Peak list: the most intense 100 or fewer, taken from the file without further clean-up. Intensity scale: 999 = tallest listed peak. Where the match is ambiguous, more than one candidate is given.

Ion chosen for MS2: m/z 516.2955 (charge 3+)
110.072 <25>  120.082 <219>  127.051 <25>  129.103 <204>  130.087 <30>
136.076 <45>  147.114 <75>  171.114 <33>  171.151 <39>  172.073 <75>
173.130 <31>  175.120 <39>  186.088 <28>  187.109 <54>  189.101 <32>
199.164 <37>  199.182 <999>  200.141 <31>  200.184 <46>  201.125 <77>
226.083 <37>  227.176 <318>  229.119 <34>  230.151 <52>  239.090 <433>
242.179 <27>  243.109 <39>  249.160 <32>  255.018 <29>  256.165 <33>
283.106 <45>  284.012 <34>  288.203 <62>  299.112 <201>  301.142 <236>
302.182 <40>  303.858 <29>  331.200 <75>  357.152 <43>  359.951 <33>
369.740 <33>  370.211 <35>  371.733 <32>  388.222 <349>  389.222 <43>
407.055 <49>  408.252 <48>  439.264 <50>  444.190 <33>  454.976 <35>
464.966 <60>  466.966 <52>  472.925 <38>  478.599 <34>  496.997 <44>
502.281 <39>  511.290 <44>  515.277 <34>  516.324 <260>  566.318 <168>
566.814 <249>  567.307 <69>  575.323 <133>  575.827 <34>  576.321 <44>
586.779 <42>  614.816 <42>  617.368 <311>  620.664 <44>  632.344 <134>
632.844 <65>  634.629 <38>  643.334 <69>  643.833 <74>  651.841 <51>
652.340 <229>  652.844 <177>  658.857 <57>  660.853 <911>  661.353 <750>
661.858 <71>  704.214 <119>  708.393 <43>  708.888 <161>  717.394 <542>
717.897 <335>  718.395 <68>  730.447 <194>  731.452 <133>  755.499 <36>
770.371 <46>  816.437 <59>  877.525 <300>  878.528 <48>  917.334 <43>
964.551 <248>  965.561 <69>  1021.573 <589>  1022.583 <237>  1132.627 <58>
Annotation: 147.11 [y(1)]; 331.20 [y(3)]; 388.22 [y(4)]; 617.37 [y(6)]; 730.45 [y(7)]; 877.53 [y(8)]; 439.26 [y(8)++]; 964.55 [y(9)]; 1021.57 [y(10)]; 511.29 [y(10)++]; 575.32 [y(11)++]; 632.34 [y(12)++]; 660.85 [y(13)++]; 717.39 [y(14)++]; 478.60 [y(14)+++]; 227.18 [b(2)]; 129.10 [y(1)-H2O]; 130.09 [y(1)-NH3]; 370.21 [y(4)-H2O]; 502.28 [y(10)-H2O++]; 566.32 [y(11)-H2O++]; 566.81 [y(11)-NH3++]; 651.84 [y(13)-H2O++]; 708.39 [y(14)-H2O++]; 708.89 [y(14)-NH3++]; 652.34 [b(7)-H2O]; 199.18 [a(2)]; 171.11 [int. LG]; 172.07 [int. GN]; 186.09 [int. QG]; 230.15 [int. TK]; 243.11 [int. NQ]; 357.15 [int. GNQG]; 120.08 [Imm-F]; 200.18 [a(2) iso1]; 389.22 [y(4) iso1]; 575.83 [y(11)++ iso1]; 632.84 [y(12)++ iso1]; 661.35 [y(13)++ iso1]; 661.86 [y(13)++ iso2]; 717.90 [y(14)++ iso1]; 718.40 [y(14)++ iso2]; 731.45 [y(7) iso1]; 878.53 [y(8) iso1]; 965.56 [y(9) iso1]; 1022.58 [y(10) iso1]
First choice: ILGNQGSFLTKGPSK
Confidence: 99%
Modified residues: none | Chemical formula: C69H115N19O21 | Theoretical neutral mass: 1545.8515 Da | Explained intensity: 72% | Measured neutral mass: 1545.865 Da

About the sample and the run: Species: Homo sapiens. The protease used was trypsin. Note that fragmentation was by HCD.